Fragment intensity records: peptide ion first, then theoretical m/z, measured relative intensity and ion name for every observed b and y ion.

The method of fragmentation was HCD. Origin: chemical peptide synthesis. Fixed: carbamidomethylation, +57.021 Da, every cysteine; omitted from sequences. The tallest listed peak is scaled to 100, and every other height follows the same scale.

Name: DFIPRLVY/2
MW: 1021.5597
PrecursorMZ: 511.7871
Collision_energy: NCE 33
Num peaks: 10
182.0812 11 y1
263.1026 29 b2
324.1974 2 y5²⁺
376.1867 2 b3
550.3348 2 y4
629.3406 2 b5
647.3875 100 y5
742.4246 3 b6
760.4716 17 y6
841.4930 5 b7

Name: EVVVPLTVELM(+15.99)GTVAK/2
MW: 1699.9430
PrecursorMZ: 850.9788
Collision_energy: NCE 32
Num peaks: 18
147.1128 2 y1
218.1499 4 y2
229.1183 93 b2
317.2183 2 y3
328.1867 94 b3
427.2551 9 b4
475.2875 9 y5
622.3229 8 y6
637.8549 17 y12²⁺
687.3891 4 y13²⁺
735.4069 9 y7
864.4495 16 y8
963.5179 14 y9
1064.5657 27 y10
1177.6497 9 y11
1274.7024 100 y12
1373.7709 9 y13
1472.8392 2 y14

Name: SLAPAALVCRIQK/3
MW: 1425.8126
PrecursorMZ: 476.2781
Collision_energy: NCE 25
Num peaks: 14
147.1128 2 y1
201.1234 34 b2
272.1605 9 b3
275.1714 1 y2
494.2920 4 y8²⁺
529.8106 8 y9²⁺
578.3370 92 y10²⁺
613.8555 100 y11²⁺
670.3976 3 y12²⁺
704.3872 5 y5
803.4556 6 y6
916.5397 3 y7
987.5768 3 y8
1058.6139 2 y9

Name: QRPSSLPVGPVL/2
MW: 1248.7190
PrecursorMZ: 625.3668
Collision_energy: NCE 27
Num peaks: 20
132.1019 12 y1
231.1703 3 y2
285.1670 14 b2
328.2231 34 y3
335.1876 2 b6²⁺
383.7140 10 b7²⁺
385.2445 39 y4
433.2481 4 b8²⁺
461.7589 23 b9²⁺
484.3130 1 y5
510.2853 37 b10²⁺
556.2838 4 b5
559.8195 27 b11²⁺
581.3657 41 y6
669.3679 67 b6
694.4498 3 y7
766.4206 2 b7
865.4890 100 b8
922.5105 94 b9
965.5666 9 y10

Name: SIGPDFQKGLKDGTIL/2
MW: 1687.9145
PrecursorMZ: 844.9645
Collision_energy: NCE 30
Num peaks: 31
132.1019 5 y1
201.1234 45 b2
245.1860 32 y2
258.1448 20 b3
403.2551 2 y4
470.2245 7 b5
610.3559 9 y11²⁺
617.2930 7 b6
643.8406 18 b12²⁺
646.3770 30 y6
672.3513 7 b13²⁺
716.3958 39 y13²⁺
722.8752 20 b14²⁺
744.9065 100 y14²⁺
759.4611 7 y7
779.4172 18 b15²⁺
801.4485 5 y15²⁺
816.4825 36 y8
873.4465 5 b8
930.4680 9 b9
944.5775 32 y9
1043.5520 25 b10
1072.6361 9 y10
1171.6470 9 b11
1219.7045 11 y11
1286.6740 5 b12
1334.7314 5 y12
1343.6954 5 b13
1431.7842 5 y13
1444.7430 5 b14
1488.8057 14 y14